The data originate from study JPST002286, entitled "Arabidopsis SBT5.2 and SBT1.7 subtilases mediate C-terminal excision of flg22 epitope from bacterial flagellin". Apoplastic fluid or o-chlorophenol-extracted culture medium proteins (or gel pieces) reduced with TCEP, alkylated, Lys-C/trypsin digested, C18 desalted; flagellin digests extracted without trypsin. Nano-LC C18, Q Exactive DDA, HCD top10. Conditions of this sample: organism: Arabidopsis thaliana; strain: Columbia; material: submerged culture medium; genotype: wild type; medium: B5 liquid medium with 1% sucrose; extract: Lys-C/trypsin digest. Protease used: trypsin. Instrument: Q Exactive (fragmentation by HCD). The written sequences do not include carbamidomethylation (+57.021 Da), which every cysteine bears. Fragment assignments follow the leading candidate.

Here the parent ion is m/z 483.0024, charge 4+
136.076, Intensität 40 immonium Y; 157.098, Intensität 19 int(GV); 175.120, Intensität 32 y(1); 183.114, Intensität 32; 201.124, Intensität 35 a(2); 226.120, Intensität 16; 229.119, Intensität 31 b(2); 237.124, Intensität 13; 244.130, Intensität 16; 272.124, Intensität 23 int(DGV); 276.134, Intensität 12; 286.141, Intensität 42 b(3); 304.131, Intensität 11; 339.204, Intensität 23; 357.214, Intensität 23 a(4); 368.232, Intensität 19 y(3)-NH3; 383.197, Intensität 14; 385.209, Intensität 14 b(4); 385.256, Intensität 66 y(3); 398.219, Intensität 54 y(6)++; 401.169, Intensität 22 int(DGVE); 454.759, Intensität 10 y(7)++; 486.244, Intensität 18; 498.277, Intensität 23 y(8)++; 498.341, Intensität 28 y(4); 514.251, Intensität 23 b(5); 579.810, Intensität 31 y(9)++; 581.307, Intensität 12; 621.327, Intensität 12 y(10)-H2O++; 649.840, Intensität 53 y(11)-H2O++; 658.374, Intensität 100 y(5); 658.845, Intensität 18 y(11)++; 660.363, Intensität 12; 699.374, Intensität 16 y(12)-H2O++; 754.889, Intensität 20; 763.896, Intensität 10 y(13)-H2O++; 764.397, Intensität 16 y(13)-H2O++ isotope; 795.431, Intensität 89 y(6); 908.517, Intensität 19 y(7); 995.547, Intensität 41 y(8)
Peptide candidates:
- LDGVEVGTYSLHCLPLR	99%
PTMs: only the fixed ones
Calculated monoisotopic mass: 1927.9826 Da
Bonds covered: 13 of 16
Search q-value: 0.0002
Order taken from the database: L1-D2, G7-T8, P15-L16